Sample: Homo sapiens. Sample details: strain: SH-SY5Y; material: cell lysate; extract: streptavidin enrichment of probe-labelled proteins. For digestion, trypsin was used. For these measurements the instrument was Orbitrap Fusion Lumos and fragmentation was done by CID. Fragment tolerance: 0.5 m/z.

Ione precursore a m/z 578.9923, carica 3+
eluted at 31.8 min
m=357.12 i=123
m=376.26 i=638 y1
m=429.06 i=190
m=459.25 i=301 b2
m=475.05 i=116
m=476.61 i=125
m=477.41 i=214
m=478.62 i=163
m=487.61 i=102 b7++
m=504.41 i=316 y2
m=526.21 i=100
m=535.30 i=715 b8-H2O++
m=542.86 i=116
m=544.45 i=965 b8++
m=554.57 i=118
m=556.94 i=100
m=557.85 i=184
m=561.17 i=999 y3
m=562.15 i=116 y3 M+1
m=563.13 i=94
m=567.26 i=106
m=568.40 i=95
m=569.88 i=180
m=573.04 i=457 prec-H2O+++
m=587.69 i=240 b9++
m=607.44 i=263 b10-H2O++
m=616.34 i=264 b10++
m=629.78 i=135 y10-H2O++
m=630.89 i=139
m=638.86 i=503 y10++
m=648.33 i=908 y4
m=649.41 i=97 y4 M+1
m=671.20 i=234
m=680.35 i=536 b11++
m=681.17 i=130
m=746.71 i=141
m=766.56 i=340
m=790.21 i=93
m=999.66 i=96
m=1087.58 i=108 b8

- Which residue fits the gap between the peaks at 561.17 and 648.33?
  Subtraction gives 87.16, which matches the residue mass of serine (S) (87.03).

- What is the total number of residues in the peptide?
  12 residues long.

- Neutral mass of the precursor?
  1733.955 Da, found by subtracting 1.00728 from the m/z and multiplying the difference by 3.

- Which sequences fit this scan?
  TK[TMT6plex]PSEDSLSGQK[TMT6plex] (99%)